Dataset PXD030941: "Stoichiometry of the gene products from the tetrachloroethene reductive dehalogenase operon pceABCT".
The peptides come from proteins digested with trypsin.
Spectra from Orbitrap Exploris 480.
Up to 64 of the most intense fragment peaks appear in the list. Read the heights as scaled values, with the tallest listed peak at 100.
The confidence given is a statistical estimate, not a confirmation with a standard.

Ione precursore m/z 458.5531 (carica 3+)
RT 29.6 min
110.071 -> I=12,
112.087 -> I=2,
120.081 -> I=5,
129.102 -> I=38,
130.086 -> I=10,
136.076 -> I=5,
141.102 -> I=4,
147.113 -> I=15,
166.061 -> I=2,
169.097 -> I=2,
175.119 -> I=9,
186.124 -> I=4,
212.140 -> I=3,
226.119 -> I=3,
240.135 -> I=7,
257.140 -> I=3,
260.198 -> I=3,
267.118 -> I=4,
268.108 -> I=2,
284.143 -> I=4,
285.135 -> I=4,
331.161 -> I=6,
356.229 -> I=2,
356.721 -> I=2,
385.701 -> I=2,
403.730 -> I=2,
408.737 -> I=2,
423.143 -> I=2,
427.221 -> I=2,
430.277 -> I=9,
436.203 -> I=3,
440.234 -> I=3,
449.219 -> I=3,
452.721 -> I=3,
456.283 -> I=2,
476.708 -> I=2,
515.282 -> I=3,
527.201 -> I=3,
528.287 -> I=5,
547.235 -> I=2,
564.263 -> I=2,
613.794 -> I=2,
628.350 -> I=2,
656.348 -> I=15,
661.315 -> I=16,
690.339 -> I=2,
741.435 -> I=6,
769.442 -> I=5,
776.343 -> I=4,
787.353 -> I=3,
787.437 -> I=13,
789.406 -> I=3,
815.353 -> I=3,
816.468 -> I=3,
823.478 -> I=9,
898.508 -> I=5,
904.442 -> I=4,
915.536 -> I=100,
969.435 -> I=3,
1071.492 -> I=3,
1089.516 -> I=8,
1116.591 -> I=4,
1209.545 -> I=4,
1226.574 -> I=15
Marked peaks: y1+ +K at 147.113 | y9+ at 1089.516 | y10+ +H at 1226.574 | y10++ at 613.794 | b2+ +FH at 285.135 | y1-H2O+ at 129.102 | y1-NH3+ at 130.086 | a2+ at 257.140 | immonium H at 110.071 | immonium R-NH3 at 112.087 | immonium F at 120.081
Best hit: FHETRPDSEQK
Match confidence: tentative
Measured neutral mass: 1372.637 Da